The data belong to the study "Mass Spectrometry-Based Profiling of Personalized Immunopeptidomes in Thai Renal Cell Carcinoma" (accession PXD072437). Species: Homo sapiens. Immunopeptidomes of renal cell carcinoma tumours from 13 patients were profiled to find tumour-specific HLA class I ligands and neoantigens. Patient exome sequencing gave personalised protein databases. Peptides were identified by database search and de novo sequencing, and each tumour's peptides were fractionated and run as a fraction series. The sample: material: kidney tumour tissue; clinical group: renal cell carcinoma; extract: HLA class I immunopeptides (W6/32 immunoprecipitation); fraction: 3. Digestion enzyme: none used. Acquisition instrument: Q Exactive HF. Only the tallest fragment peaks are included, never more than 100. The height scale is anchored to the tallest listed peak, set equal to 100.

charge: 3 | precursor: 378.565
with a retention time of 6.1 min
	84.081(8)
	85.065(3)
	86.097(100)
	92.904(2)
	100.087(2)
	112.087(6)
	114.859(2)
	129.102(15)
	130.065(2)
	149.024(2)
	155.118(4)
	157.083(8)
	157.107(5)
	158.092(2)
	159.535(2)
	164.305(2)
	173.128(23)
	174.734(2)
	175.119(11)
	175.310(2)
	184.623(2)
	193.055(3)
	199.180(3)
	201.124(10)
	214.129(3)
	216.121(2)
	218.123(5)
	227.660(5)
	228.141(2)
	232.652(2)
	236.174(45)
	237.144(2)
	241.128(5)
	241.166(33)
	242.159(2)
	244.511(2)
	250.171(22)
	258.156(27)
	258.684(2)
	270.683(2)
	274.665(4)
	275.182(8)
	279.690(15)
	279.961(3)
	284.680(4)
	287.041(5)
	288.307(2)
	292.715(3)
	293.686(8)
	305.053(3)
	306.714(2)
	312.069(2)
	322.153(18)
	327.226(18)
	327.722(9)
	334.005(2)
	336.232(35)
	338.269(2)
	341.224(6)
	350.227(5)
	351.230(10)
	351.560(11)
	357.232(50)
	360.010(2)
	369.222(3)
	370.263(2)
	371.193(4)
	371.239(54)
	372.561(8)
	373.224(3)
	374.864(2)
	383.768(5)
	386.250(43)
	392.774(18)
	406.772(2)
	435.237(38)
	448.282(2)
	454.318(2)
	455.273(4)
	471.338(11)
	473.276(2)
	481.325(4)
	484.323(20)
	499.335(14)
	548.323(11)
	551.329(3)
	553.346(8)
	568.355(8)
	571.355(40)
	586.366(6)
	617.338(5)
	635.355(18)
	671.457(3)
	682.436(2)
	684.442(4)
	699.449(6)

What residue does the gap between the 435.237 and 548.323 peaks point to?
Gap 113.086: leucine or isoleucine (L/I), residue mass 113.084.

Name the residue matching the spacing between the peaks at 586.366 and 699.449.
Measured gap 113.083 versus residue mass 113.084: a match to leucine or isoleucine (L/I).

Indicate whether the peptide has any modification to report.
Yes, record oxidation on M8.

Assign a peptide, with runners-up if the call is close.
RTKLSLIM[Oxidation]R (confidence 99%)

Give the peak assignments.
y1 = 175.119; y2 = 322.153; y3 = 435.237; y3++ = 218.123; y4 = 548.323; y4++ = 274.665; y5 = 635.355; b2 = 258.156; b3 = 386.250; b4 = 499.335; b4++ = 250.171; b5 = 586.366; b5++ = 293.686; b6 = 699.449; b6++ = 350.227; b7++ = 406.772; y1-H2O = 157.107; y1-NH3 = 158.092; y3-CH4SO = 371.239; y4-CH4SO = 484.323; y5-CH4SO = 571.355; y5-H2O = 617.338; y6-CH4SO = 684.442; b2-NH3 = 241.128; b3-NH3 = 369.222; b3-H2O++ = 184.623; b4-H2O = 481.325; b4-H2O++ = 241.166; b5-H2O = 568.355; b5-H2O++ = 284.680; b6-H2O++ = 341.224; a4 = 471.338; a6 = 671.457; p-CH4SO+++ = 357.232; p-H2O+++ = 372.561; internal-LS-CO = 173.128; internal-LS = 201.124; imm. K-NH3 = 84.081; imm. L/I = 86.097; imm. R-NH3 = 112.087

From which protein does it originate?
Fragile X messenger ribonucleoprotein 1 (FMR1, Q06787), residues 193 to 201.